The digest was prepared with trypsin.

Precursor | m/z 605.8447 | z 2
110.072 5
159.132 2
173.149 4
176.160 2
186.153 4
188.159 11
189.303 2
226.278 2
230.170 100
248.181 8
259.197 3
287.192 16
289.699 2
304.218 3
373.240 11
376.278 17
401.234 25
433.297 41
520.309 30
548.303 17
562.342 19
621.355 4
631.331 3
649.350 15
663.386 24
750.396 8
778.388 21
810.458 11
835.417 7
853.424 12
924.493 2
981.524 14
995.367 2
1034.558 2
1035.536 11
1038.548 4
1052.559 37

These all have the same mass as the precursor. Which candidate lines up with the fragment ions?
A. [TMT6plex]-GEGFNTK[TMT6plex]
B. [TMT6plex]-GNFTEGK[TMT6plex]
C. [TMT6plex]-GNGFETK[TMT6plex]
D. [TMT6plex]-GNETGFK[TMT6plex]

Option B. The number of matched b and y ions is 4 for A, 12 for B, 6 for C and 7 for D.

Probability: 0.99
Peak assignments: 230.170 = cleaved tag; 433.297 = y2; 520.309 = a3; 401.234 = b2; 663.386 = y4; 778.388 = b5; 562.342 = y3; 548.303 = b3; 376.278 = y1; 287.192 = b1; 649.350 = b4; 810.458 = y5; 373.240 = a2; 750.396 = a5; 835.417 = b6; 621.355 = a4; 631.331 = b4-H2O; 259.197 = a1; 924.493 = y6